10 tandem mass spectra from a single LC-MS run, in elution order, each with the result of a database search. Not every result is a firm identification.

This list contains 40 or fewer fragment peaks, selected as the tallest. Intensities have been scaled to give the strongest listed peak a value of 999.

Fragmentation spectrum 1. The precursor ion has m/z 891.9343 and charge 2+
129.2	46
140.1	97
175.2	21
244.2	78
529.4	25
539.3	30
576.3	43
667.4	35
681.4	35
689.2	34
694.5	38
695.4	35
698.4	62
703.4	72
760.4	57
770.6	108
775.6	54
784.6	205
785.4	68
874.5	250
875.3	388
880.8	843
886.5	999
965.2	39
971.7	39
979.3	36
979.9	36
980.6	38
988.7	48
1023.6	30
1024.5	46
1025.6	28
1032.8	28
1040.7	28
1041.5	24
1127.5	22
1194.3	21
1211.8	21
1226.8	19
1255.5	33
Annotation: 244.2 -> y2, 539.3 -> y5, 784.6 -> y15^2+, 529.4 -> b5, 770.6 -> b15^2+, 129.2 -> y1-H2O, 1226.8 -> b12-H2O
Best hit: KSPSEGTDEKANGTHPK [high, 90%]
Cleavages seen: 4 of 16
From protein: PH and SEC7 domain-containing protein 3 (Psd3, Q2PFD7)
Precursor neutral mass: 1781.854 Da
Residues whose order the peaks leave open: K1-S2, P3-E5, G6-N12, G13-H15, P16-K17

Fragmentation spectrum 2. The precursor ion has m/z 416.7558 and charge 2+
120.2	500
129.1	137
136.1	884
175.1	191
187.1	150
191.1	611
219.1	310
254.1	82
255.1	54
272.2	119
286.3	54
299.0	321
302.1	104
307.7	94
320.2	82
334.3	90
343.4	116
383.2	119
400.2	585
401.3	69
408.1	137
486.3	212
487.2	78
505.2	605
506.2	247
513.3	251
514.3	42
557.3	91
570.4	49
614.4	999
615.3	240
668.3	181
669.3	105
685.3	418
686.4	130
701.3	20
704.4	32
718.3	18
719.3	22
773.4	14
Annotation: 400.2 -> y3, 513.3 -> y4, 614.4 -> y5, 307.7 -> y5^2+, 685.3 -> y6, 343.4 -> y6^2+, 219.1 -> b2, 320.2 -> b3, 129.1 -> y1-H2O, 286.3 -> y2-NH3, 383.2 -> y3-NH3, 334.3 -> y6-H2O^2+, 302.1 -> b3-H2O, 668.3 -> b6-H2O, 191.1 -> a2, 401.3 -> y3 iso1, 514.3 -> y4 iso1, 615.3 -> y5 iso1, 669.3 -> b6-H2O iso1
Best hit: FATLPRK [high, 90%]
Cleavages seen: 4 of 6
Precursor neutral mass: 831.497 Da
Residues whose order the peaks leave open: P5-K7

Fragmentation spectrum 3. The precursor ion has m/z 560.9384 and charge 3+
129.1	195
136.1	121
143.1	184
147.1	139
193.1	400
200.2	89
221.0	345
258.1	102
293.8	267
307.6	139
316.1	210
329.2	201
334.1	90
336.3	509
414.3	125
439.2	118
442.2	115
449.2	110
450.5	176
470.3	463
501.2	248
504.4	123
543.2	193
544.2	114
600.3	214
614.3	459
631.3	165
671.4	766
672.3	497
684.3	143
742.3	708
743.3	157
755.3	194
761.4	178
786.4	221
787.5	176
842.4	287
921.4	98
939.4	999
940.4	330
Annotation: 147.1 -> y1, 439.2 -> y3, 684.3 -> y5, 755.3 -> y6, 842.4 -> y7, 939.4 -> y8, 470.3 -> y8^2+, 143.1 -> b2, 501.2 -> b5, 614.3 -> b6, 307.6 -> b6^2+, 742.3 -> b7, 129.1 -> y1-H2O, 258.1 -> y2-H2O, 921.4 -> y8-H2O, 136.1 -> imm. Y, 743.3 -> b7 iso1, 940.4 -> y8 iso1
Best hit: AASRDLQPSANMYEK [very high, 99%]
Cleavages seen: 9 of 14
From protein: Microtubule-associated tumor suppressor candidate 2 homolog (Mtus2, Q3UHD3)
Precursor neutral mass: 1679.793 Da
Residues whose order the peaks leave open: S3-D5, N11-M12, Y13-E14

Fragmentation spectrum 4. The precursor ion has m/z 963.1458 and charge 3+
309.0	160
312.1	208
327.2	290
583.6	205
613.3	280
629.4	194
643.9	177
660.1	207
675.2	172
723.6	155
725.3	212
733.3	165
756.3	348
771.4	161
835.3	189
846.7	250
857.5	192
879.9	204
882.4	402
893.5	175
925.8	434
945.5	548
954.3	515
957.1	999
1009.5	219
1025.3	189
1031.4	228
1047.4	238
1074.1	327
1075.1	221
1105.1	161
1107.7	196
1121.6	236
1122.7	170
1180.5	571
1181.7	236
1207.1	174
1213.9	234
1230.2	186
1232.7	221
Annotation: 660.1 -> y7, 1180.5 -> y12, 1074.1 -> y21^2+, 327.2 -> b3, 613.3 -> b6, 733.3 -> b14^2+, 1213.9 -> b23^2+, 309.0 -> b3-H2O, 957.1 -> prec-H2O^3+
Best hit: [-17.0265]-QSQAQSKPTTPEKAELPNGDHAQSGLGK [high, 90%]
Cleavages seen: 7 of 27
From protein: Brefeldin A-inhibited guanine nucleotide-exchange protein 2 (Arfgef2, A2A5R2)
Precursor neutral mass: 2886.416 Da
Residues whose order the peaks leave open: Q1-Q3, A4-S6, P8-A14, E15-L16, P17-H21, A22-Q23, S24-K28

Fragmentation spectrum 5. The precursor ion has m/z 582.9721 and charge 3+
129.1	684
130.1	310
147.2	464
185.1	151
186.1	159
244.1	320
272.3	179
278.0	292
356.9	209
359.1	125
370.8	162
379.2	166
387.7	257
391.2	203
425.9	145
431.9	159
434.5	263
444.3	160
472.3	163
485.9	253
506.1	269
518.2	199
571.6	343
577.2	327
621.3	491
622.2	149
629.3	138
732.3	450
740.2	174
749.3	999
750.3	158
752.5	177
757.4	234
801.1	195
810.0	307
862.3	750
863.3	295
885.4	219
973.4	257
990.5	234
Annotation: 147.2 -> y1, 278.0 -> y2, 391.2 -> y3, 621.3 -> y5, 749.3 -> y6, 862.3 -> y7, 431.9 -> y7^2+, 990.5 -> y8, 810.0 -> y14^2+, 629.3 -> b6, 757.4 -> b7, 379.2 -> b7^2+, 885.4 -> b8, 129.1 -> y1-H2O, 732.3 -> y6-NH3, 973.4 -> y8-NH3, 801.1 -> b14^2+ or y14-H2O^2+, 577.2 -> prec-H2O^3+, 622.2 -> y5 iso1, 750.3 -> y6 iso1, 863.3 -> y7 iso1
Best hit: KSKEVGQQLQDDLMK [very high, 99%]
Cleavages seen: 9 of 14
From protein: SLIT-ROBO Rho GTPase-activating protein 2 (Srgap2, Q91Z67)
Precursor neutral mass: 1745.894 Da
Residues whose order the peaks leave open: S2-G6

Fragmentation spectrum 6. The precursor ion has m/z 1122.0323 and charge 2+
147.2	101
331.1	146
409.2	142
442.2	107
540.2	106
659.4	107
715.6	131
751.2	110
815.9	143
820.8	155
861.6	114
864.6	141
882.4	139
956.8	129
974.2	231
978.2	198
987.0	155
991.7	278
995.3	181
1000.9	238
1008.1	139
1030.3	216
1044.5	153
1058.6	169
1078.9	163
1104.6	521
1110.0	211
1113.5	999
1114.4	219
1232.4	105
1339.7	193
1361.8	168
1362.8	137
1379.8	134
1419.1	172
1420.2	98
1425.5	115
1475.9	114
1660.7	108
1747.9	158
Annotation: 147.2 -> y1, 331.1 -> y3, 659.4 -> y6, 1044.5 -> y10, 1361.8 -> y13, 1660.7 -> y15, 1747.9 -> y16, 987.0 -> y18^2+, 1030.3 -> y19^2+, 1078.9 -> y20^2+, 409.2 -> b4, 882.4 -> b8, 442.2 -> y4-NH3, 751.2 -> b7-H2O, 1113.5 -> prec-H2O^2+, 1362.8 -> y13 iso1
Best hit: SPSHSSWLSTEGGRDSIQSPK [high, 90%]
Cleavages seen: 11 of 20
From protein: Rab11 family-interacting protein 5 (Rab11fip5, Q8R361)
Precursor neutral mass: 2242.050 Da
Residues whose order the peaks leave open: W7-L8, S9-E11, G12-D15, S16-Q18, S19-P20

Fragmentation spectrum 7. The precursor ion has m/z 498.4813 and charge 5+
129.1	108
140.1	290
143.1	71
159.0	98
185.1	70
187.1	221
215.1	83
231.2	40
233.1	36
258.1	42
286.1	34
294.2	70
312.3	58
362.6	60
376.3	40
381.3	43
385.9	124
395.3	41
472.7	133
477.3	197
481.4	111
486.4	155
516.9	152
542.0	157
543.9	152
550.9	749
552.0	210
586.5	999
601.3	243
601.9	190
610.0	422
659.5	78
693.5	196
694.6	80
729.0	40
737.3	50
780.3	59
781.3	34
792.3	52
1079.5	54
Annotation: none made
Best hit: no reliable match
Precursor neutral mass: 2487.370 Da

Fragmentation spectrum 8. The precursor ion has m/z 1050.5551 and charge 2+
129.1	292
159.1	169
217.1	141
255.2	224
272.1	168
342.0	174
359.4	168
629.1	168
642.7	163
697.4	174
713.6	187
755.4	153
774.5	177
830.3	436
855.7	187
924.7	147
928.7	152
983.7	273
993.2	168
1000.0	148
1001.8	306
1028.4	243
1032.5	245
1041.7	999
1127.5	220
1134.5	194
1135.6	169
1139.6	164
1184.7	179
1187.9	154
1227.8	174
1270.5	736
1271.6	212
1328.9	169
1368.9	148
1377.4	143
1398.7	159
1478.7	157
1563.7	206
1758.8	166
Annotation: 272.1 -> y2, 830.3 -> y8, 697.4 -> b8, 1270.5 -> b14, 255.2 -> y2-NH3, 342.0 -> y3-NH3, 1028.4 -> y10-H2O, 1184.7 -> y11-H2O, 1127.5 -> a13, 1041.7 -> prec-H2O^2+, 1271.6 -> b14 iso1
Best hit: LLASGPSAGGSRTDTSGLLSPR [low, 60%]
Precursor neutral mass: 2099.096 Da

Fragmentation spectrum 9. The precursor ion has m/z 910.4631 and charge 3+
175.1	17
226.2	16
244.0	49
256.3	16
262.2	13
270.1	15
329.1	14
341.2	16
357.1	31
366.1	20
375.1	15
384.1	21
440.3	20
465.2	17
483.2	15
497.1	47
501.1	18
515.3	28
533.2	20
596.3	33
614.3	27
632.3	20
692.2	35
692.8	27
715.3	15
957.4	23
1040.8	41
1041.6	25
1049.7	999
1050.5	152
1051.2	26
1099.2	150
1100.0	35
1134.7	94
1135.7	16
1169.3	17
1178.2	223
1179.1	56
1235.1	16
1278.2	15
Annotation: 957.4 -> y17^2+, 1049.7 -> y19^2+, 1099.2 -> y20^2+, 1134.7 -> y21^2+, 632.3 -> b7, 1040.8 -> y19-H2O^2+, 244.0 -> b3-H2O, 515.3 -> b6-H2O, 614.3 -> b7-H2O, 1178.2 -> b23^2+ or y22^2+
Best hit: SSSISAVPSSQSLDSVQPEQSRPVTR [high, 90%]
Cleavages seen: 4 of 25
From protein: Microtubule-associated tumor suppressor candidate 2 homolog (Mtus2, Q3UHD3)
Precursor neutral mass: 2728.367 Da
Residues whose order the peaks leave open: S1-S5, P8-S9, S10-R26

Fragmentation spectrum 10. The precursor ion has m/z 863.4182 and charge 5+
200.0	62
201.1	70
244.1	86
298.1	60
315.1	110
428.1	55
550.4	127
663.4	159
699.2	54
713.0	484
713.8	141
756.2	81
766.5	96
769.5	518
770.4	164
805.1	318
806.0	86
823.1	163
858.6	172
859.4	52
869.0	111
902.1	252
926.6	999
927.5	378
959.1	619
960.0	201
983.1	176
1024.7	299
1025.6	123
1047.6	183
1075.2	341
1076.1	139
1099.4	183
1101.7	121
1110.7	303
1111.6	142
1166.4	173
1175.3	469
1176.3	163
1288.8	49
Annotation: 805.1 -> y7, 766.5 -> y13^2+, 823.1 -> y14^2+, 858.6 -> y15^2+, 902.1 -> y16^2+, 959.1 -> y17^2+, 1024.7 -> y18^2+, 1075.2 -> y19^2+, 756.2 -> b6, 1099.4 -> b9, 550.4 -> b9^2+, 663.4 -> b11^2+, 713.0 -> b12^2+, 769.5 -> b13^2+, 869.0 -> b15^2+, 983.1 -> b17^2+, 200.0 -> y2-H2O, 201.1 -> y2-NH3, 1047.6 -> b18^2+ or y9, 1110.7 -> y20^2+ or y30^3+, 1166.4 -> y21-NH3^2+ or y21-H2O^2+, 1175.3 -> y10 or y21^2+, 806.0 -> y7 iso1
Best hit: SFNNHRPMDPEVIAQDIEATMNSALNELQELERQSSAK [very high, 99%]
Cleavages seen: 15 of 37
From protein: SLIT-ROBO Rho GTPase-activating protein 2 (Srgap2, Q91Z67)
Precursor neutral mass: 4312.055 Da
Residues whose order the peaks leave open: S1-R6, P7-D9, P10-E11, A14-Q15, D16-I17, E18-A19, N26-L31, E32-K38

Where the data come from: Sample from Mus musculus. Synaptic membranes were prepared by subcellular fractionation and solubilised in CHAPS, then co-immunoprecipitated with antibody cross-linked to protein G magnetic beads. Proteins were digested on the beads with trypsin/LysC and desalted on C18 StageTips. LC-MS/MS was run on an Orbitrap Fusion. The proteins had been digested by trypsin. Which instrument and fragmentation? Orbitrap Fusion and HCD. Fragment masses are of low resolution, good to about 0.5 m/z.